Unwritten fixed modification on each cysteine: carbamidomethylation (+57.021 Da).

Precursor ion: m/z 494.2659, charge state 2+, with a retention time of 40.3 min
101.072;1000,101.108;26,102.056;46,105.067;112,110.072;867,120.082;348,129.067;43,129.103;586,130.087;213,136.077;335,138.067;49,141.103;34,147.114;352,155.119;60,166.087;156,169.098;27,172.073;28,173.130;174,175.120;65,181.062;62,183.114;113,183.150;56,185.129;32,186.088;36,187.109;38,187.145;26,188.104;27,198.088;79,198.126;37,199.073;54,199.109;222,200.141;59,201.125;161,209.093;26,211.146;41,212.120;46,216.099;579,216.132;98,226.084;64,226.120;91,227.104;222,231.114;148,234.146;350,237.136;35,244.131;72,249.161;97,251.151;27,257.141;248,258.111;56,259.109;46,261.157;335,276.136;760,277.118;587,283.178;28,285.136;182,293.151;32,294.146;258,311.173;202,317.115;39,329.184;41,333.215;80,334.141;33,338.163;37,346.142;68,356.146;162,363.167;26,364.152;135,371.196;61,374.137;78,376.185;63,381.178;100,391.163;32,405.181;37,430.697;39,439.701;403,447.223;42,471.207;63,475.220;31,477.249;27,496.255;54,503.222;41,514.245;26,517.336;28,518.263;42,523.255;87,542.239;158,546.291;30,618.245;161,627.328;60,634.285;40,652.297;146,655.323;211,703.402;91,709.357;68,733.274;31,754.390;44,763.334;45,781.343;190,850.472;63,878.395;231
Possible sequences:
1. HFADALVSK - 90%
Modified residues: none
Molecular formula: C45H70N12O13
Error: -1.3 ppm
Matched intensity: 32%
Backbone bonds with an ion: 7 of 8
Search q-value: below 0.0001
Precursor neutral mass: 986.517 Da
Annotation:
- y1, 147.114
- y2, 234.146
- y3, 333.215
- y5, 517.336
- y7, 703.402
- y8, 850.472
- b2, 285.136
- b4, 471.207
- b5, 542.239
- b6, 655.323
- b7, 754.390
- y1-18, 129.103
- y1-17, 130.087
- y2-18, 216.132
- b3-18, 338.163
- a2, 257.141
- a5, 514.245
- a6, 627.328
- ADA internal, 258.111
- FAD internal, 334.141
- ADAL internal, 371.196
- FADA internal, 405.181
- imm. K, 101.108
- imm. H, 110.072
- imm. F, 120.082

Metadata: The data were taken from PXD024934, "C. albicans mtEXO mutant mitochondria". The origin of the sample is Candida albicans. Proteins were proteolysed with trypsin. These are HCD spectra acquired on LTQ Orbitrap Elite.